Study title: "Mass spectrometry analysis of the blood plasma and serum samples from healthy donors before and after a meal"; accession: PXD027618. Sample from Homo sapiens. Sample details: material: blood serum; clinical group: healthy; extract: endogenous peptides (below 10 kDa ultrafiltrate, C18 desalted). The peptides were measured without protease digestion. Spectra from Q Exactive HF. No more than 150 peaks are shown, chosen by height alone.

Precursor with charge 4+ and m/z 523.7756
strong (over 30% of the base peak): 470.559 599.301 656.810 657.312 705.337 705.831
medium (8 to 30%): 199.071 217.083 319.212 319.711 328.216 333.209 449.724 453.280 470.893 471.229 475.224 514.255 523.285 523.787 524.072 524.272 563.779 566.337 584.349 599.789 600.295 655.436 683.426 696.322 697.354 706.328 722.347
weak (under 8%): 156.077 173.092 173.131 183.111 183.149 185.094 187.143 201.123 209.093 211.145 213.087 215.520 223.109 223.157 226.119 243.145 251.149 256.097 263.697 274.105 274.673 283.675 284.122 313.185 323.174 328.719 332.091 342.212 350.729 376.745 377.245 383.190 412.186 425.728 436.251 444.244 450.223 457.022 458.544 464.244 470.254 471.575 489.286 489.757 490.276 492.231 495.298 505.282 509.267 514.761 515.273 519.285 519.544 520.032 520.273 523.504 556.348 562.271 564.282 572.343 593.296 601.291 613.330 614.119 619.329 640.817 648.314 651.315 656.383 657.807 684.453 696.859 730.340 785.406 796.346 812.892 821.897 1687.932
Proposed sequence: EVRKAVPDAVESRYSRTE
Assignment confidence: probable
Runners-up: none close
Molecular formula: C88H146N28O31
Monoisotopic mass: 2091.0709 Da
Error: +1.2 ppm
Explained intensity: 44%
Bond coverage: 6 of 17
Species: Homo sapiens
Peaks accounted for: 185.094 = internal PD-CO; 199.071 = internal ES-H2O; 201.123 = a2; 213.087 = internal PD; 217.083 = internal ES; 283.675 = b5-H2O 2+; 284.122 = internal PDA; 333.209 = b6-H2O 2+; 342.212 = b6 2+; 383.190 = internal AVPD; 449.724 = y7 2+; 450.223 = y7 2+ 13C; 470.559 = y12 3+; 470.893 = y12 3+ 13C; 471.229 = y12 3+ 13C2; 475.224 = y4-NH3; 495.298 = b4-H2O; 563.779 = y9 2+; 564.282 = y9 2+ 13C; 566.337 = b5-H2O; 584.349 = b5; 599.301 = y10 2+; 656.810 = y11 2+; 657.312 = y11 2+ 13C; 683.426 = b6; 696.322 = y12-H2O 2+; 705.337 = y12 2+